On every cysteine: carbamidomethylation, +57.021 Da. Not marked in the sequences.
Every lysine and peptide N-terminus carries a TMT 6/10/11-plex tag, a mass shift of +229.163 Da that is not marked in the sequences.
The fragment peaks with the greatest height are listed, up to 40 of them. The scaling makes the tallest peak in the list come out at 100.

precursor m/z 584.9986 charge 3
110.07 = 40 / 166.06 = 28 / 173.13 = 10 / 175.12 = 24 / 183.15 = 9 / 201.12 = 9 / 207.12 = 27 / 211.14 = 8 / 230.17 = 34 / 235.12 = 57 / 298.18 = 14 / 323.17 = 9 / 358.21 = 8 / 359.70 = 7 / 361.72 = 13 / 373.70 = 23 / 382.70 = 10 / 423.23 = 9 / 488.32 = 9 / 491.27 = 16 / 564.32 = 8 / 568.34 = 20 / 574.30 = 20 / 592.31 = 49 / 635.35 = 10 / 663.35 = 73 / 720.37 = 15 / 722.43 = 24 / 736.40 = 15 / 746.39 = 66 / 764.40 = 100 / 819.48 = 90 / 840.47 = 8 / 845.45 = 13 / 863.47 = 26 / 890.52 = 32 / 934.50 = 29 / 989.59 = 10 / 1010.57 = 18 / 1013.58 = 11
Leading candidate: SSSTATVAPHPLSLR - 99%
Mods: only the fixed ones
Elemental formula: C73[13C]4H130N21[15N]O24
Share of listed intensity explained: 86%
Bonds covered: 9 of 14
Protein: BRWD3 (BRWD3, Q9VC96)
Residues: 1908-1922
Residues whose order the peaks leave open: S1-S3, H10-P11, L12-L14
Annotated peaks: b6 (764.40); y7 (819.48); b5 (663.35); b6-H2O (746.39); internal PH (235.12); b4 (592.31); immonium H (110.07); tag ion (230.17); y8 (890.52); b8 (934.50); internal PH-CO (207.12); b7 (863.47); y6 (722.43); y1 (175.12); y5-NH3 (568.34); b4-H2O (574.30); b3 (491.27); a6 (736.40); internal PLS (298.18); b7-H2O (845.45); y6²⁺ (361.72); y9 (989.59); a5 (635.35); internal TV-CO (173.13); internal PL-CO (183.15); y4 (488.32); internal TV (201.12); internal PL (211.14); a4 (564.32); y3-NH3 (358.21)

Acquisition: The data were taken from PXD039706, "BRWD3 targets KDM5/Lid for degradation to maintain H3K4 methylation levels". Taxonomy: Drosophila melanogaster. The sample: material: embryos; time: 18-24 h after egg laying; extract: anti-HA immunoprecipitation; mixed conditions: BRWD3-HA IP and Oregon-R control IP, 3 replicates each. Peptides were produced with trypsin as the protease. Fragmentation was carried out by HCD, with Orbitrap Fusion as the instrument.